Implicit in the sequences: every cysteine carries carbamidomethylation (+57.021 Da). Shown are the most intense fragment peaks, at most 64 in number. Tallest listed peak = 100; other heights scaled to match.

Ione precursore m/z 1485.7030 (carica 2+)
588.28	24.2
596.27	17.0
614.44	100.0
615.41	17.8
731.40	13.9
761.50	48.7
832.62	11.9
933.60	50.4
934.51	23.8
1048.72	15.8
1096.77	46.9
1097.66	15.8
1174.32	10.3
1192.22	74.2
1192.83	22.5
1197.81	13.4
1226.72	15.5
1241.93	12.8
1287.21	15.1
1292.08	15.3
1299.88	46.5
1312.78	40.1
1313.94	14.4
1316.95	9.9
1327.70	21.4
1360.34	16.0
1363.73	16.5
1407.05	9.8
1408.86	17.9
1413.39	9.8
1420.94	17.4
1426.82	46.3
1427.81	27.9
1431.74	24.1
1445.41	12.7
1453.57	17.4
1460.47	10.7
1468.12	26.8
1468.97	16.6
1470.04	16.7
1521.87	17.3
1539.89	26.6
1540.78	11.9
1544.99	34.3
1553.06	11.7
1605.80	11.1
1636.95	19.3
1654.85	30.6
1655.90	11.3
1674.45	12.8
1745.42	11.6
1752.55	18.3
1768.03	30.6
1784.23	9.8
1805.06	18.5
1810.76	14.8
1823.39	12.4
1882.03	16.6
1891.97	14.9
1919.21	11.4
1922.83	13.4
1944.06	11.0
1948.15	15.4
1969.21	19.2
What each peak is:
614.44 y5
761.50 y6
832.62 y7
933.60 y8
1096.77 y9
1312.78 y11
1426.82 y12
1539.89 y13
1654.85 y14
1768.03 y15
1882.03 y16
1969.21 y17
1192.22 y21(2+)
1241.93 y22(2+)
1431.74 b13
1544.99 b14
1408.86 y12-H2O
1521.87 y13-H2O
1636.95 y14-H2O
1299.88 b12-NH3
615.41 y5 M+1
934.51 y8 M+1
1097.66 y9 M+1
1313.94 y11 M+1
1427.81 y12 M+1
1540.78 y13 M+1
1655.90 y14 M+1
Potential peptides:
1. NLFNVPETSSNLDINSEYTAFPVENR (99%)
PTMs: none
Theoretical neutral mass: 2969.4043 Da
Precursor error: -4.3 ppm
Intensity explained: 60%
Backbone bonds with an ion: 14 of 25
Protein's organism: Bacillus subtilis
Measured neutral mass: 2969.391 Da

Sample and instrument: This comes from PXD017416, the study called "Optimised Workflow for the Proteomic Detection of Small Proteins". The material is from Bacillus subtilis subsp. subtilis str. 168. Digestion: trypsin. Frag. method: CID. Fragments were measured at unit resolution, so match them within 0.5 m/z.